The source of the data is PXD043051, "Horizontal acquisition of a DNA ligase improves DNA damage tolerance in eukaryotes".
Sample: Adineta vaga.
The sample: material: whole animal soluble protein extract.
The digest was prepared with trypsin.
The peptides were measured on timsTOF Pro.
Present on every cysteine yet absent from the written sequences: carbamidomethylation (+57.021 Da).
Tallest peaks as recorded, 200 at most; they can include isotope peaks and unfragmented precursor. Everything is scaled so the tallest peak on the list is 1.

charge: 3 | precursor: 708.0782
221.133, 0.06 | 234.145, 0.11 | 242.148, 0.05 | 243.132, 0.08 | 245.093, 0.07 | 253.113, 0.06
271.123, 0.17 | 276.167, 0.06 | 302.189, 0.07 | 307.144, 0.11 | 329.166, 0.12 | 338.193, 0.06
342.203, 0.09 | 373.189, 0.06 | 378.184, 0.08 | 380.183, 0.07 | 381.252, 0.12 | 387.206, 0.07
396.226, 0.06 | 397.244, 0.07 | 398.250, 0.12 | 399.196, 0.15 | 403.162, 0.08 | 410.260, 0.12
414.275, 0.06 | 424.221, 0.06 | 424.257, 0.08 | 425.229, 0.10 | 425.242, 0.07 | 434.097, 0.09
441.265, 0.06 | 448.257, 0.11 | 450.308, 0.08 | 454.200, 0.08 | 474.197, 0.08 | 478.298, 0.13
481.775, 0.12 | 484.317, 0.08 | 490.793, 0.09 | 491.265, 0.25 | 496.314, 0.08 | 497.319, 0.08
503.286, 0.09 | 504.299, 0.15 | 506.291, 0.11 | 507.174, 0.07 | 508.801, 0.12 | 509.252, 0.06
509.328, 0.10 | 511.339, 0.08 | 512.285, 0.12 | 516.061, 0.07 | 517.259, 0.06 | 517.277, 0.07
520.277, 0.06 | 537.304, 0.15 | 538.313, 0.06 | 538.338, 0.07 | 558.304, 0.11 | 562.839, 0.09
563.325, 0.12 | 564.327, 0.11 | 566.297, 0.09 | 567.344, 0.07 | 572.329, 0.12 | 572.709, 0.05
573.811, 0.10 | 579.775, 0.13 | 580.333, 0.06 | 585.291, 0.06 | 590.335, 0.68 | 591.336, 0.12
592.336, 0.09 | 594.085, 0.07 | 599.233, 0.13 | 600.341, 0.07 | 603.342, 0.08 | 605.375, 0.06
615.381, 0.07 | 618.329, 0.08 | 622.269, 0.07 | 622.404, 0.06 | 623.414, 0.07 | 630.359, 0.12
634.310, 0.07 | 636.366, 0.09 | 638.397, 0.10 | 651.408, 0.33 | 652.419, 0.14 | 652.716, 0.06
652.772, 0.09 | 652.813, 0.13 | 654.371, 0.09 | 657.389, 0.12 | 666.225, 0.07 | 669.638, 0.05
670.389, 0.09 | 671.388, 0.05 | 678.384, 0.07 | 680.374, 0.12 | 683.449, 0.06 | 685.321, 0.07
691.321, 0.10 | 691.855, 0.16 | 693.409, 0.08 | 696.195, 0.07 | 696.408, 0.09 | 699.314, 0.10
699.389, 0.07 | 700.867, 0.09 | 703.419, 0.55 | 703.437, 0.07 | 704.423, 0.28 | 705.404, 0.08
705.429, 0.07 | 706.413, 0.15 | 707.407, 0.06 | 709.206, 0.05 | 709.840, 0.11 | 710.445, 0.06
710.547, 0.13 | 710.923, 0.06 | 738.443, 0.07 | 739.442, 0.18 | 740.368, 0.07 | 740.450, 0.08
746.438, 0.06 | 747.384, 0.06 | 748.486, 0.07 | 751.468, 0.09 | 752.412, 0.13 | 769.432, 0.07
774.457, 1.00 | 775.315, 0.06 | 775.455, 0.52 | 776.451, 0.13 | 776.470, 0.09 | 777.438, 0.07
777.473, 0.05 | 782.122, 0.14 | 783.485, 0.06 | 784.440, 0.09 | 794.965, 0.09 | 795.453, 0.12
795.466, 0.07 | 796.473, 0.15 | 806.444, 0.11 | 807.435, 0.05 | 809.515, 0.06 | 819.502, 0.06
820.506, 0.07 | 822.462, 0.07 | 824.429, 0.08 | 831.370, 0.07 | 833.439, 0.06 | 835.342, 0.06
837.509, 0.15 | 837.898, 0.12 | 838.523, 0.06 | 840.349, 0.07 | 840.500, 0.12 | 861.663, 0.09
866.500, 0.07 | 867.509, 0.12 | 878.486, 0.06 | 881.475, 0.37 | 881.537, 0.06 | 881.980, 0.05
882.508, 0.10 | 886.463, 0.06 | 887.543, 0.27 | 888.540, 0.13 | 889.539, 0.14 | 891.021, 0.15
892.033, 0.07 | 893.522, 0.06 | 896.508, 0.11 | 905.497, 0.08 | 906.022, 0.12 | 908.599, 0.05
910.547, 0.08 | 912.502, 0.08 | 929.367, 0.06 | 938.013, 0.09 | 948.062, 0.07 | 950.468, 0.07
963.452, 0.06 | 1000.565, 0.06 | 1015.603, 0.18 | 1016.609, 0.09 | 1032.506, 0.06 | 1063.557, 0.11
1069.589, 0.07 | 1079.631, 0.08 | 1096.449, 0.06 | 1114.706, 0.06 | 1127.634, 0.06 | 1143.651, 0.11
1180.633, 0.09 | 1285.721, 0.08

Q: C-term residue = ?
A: K = lysine.

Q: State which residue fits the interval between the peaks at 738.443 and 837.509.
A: The gap comes to 99.066. The residue that fits is valine (V), residue mass 99.068.

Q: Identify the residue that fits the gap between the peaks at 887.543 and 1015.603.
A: Gap: 128.060 | Match: glutamine (Q) | Residue mass: 128.059

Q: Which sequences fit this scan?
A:
#1 IDLPVLSVAAQQIAIVLACK [very strong]

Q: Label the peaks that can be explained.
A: 307.144 = y2 +CK | 378.184 = y3 +A | 491.265 = y4 +L | 590.335 = y5 +V | 703.419 = y6 +I | 774.457 = y7 +A | 887.543 = y8 +I | 1015.603 = y9 +Q | 1143.651 = y10 +Q | 572.329 = y10 2+ | 1285.721 = y12 +AA | 891.021 = y17 2+ | 670.389 = y19 3+ +DL | 342.203 = b3 +IDL | 651.408 = b6 +PVL | 738.443 = b7 +S | 837.509 = b8 +V | 784.440 = y15-NH3 2+ | 882.508 = y17-NH3 2+ | 819.502 = b8-H2O | 623.414 = a6 | 710.445 = a7 | 809.515 = a8 | 397.244 = internal PVLS | 399.196 = internal AAQQ | 425.242 = internal DLPV | 496.314 = internal PVLSV | 591.336 = y5 isotope | 592.336 = y5 2nd isotope | 704.423 = y6 isotope | 705.429 = y6 2nd isotope | 775.455 = y7 isotope | 776.451 = y7 2nd isotope | 888.540 = y8 isotope | 889.539 = y8 2nd isotope | 1016.609 = y9 isotope